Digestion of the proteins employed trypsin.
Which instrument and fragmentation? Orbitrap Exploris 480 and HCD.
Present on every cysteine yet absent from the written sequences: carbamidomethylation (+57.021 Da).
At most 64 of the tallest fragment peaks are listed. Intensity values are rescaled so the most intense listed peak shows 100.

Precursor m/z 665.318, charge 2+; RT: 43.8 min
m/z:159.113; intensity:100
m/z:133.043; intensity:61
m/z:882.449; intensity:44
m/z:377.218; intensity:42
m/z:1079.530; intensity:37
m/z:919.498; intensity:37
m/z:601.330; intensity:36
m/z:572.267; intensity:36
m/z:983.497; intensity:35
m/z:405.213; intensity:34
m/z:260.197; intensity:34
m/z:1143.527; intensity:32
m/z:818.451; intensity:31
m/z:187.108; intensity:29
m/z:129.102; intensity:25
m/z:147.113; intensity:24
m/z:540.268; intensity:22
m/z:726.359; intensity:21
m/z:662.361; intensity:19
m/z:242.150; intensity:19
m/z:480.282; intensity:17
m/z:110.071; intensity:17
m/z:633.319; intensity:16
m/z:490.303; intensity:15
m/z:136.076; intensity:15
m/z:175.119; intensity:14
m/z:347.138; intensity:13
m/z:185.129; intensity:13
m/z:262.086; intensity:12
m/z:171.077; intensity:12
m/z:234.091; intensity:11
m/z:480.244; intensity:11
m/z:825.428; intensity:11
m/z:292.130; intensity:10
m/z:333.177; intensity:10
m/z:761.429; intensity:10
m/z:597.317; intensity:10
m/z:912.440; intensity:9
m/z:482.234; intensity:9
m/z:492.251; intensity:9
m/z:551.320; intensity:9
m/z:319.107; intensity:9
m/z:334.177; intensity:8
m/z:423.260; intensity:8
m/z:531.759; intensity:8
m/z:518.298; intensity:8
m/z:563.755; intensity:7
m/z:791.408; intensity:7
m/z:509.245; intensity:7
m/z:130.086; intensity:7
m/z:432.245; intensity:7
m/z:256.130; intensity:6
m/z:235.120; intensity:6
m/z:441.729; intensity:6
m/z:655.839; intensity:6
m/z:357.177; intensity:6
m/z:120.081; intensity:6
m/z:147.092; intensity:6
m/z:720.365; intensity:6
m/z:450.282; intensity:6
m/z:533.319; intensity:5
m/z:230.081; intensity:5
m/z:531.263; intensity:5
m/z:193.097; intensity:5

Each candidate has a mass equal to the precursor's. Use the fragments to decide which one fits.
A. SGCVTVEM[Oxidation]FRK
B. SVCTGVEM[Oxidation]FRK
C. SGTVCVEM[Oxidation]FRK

B, which is SVCTGVEM[Oxidation]FRK. Counting the matched b and y ions gives 5 for A, 13 for B and 5 for C.

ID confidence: confident
Peak identities: {"159.113": "a(2)", "133.043": "immonium C(cam)", "882.449": "y(7)", "1079.530": "y(9)-64", "919.498": "y(8)-64", "572.267": "y(9)^2", "983.497": "y(8)", "1143.527": "y(9)", "818.451": "y(7)-64", "187.108": "b(2)", "129.102": "y(1)-18", "147.113": "y(1)", "540.268": "y(9)-64^2", "726.359": "y(5)", "662.361": "y(5)-64", "633.319": "parent-64^2", "347.138": "b(3)", "825.428": "y(6)", "761.429": "y(6)-64", "597.317": "y(4)", "492.251": "y(8)^2", "319.107": "CTG internal", "563.755": "y(9)-17^2", "130.086": "y(1)-17", "441.729": "y(7)^2", "120.081": "immonium F", "450.282": "y(3)", "533.319": "y(4)-64"}